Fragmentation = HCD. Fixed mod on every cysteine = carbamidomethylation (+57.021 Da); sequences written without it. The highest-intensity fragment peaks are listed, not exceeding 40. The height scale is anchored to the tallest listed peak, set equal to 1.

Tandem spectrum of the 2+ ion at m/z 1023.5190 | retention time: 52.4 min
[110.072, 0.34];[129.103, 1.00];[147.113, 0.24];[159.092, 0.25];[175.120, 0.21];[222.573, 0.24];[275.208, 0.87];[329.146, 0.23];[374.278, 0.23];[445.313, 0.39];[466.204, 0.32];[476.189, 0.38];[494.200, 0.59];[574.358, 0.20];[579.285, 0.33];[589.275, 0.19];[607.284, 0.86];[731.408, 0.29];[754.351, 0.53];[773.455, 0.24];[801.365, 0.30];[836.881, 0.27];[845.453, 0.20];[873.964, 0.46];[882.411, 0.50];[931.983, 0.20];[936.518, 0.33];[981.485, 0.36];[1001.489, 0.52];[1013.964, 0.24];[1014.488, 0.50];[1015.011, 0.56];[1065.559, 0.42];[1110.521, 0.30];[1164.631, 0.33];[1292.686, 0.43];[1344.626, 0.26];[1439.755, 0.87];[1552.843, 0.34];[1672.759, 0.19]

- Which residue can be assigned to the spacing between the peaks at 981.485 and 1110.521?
  Observed 129.036, residue mass 129.043, matched to glutamate (E).

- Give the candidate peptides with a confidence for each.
  SPDGHLFQVEYAQEAVKK (high)

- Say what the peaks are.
  110.072 is H immonium, 129.103 is y1-H2O, 147.113 is y1, 275.208 is y2, 329.146 is int. AQE, 374.278 is y3, 445.313 is y4, 466.204 is a5, 476.189 is b5-H2O, 494.200 is b5, 574.358 is y5, 589.275 is b6-H2O, 607.284 is b6, 754.351 is b7, 773.455 is y7, 801.365 is b14^2, 836.881 is b15^2, 845.453 is y14^2, 873.964 is y15^2, 882.411 is b8, 936.518 is y8, 981.485 is b9, 1015.011 is parent-NH3^2, 1065.559 is y9, 1110.521 is b10, 1164.631 is y10, 1292.686 is y11, 1344.626 is b12, 1439.755 is y12, 1552.843 is y13, 1672.759 is b15

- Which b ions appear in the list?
  b5, b6, b7, b8, b9, b10, b12, b14 and b15.

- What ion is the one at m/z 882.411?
  The ion at m/z 882.411 is b8, corresponding to the first 8 residues (SPDGHLFQ), charge 1+.

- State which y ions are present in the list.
  y1, y2, y3, y4, y5, y7, y8, y9, y10, y11, y12, y13, y14 and y15.

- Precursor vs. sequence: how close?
  Calculation gives m/z 1023.5182, hence an error of +0.8 ppm.